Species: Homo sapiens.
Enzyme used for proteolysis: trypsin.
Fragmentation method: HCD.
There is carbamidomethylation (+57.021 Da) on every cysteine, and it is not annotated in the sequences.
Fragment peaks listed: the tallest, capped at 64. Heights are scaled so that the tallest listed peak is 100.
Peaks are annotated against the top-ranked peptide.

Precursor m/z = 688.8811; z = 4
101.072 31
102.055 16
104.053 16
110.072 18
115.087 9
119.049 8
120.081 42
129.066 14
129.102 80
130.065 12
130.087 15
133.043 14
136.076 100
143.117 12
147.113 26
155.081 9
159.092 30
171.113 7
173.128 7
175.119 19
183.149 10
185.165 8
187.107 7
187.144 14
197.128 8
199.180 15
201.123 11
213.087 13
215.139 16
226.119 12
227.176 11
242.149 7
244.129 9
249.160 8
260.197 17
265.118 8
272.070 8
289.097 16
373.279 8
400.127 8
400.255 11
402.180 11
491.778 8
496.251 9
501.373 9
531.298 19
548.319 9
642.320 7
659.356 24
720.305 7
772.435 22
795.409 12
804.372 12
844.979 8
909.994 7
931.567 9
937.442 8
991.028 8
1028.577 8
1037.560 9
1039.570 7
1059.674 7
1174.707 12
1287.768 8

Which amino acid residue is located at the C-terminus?
Lysine, written K.

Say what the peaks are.
147.113 y1; 260.197 y2; 373.279 y3; 187.144 y3++; 501.373 y4; 931.567 y8; 1059.674 y9; 1174.707 y10; 1287.768 y11; 844.979 y14++; 991.028 y16++; 400.255 b4; 531.298 b5; 659.356 b6; 772.435 b7; 129.102 y1-H2O; 130.087 y1-NH3; 642.320 b6-NH3; 402.180 int(CQL); 101.072 imm(Q); 102.055 imm(E); 104.053 imm(M); 133.043 imm(C(cam)); 136.076 imm(Y)

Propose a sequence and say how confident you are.
KVTAMQLYECQLIDKTTLDKLLK, probability 99%